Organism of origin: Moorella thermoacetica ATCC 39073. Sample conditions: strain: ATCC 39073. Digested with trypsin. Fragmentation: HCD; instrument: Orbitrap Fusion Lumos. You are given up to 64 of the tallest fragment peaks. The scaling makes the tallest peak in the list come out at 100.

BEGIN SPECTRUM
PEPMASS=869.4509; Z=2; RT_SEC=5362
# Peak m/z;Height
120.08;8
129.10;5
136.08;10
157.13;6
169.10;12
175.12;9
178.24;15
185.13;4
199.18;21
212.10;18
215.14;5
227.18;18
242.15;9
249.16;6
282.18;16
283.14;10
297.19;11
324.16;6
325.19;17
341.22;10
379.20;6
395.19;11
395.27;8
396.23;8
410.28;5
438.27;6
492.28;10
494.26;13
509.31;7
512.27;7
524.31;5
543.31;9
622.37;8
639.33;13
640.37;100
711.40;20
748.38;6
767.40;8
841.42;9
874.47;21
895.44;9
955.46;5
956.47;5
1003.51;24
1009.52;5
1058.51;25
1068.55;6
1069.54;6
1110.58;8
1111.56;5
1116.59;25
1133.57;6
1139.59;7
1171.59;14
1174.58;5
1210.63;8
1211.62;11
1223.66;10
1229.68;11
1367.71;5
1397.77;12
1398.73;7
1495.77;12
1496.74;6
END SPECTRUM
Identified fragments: immonium F = 120.08 | immonium Y = 136.08 | y1 = 175.12 | a2 = 215.14 | b4-H2O = 379.20 | y5 = 639.33 | y13^2 = 748.38 | y7 = 895.44 | y8 = 1058.51 | y9 = 1171.59 | y12 = 1398.73 | y13 = 1495.77
Assignment: ELPGGLIYQQPFYGR - almost certain
Calculated mass: 1736.8886 Da
Precursor mass error: -0.8 ppm
Matched intensity: 17%
Bonds covered: 7 of 14
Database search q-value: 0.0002
Neutral mass: 1736.887 Da
Probably mixed in: LLNPALLEYAPPEAVK/2 at m/z 869.49, with b2 = 227.18 | b3 = 341.22 | b4 = 438.27 | b5 = 509.31 | y5 = 543.31 | y6 = 640.37 | y7 = 711.40 | y8 = 874.47 | y9 = 1003.51 | y10 = 1116.59 | y11 = 1229.68 | y13 = 1397.77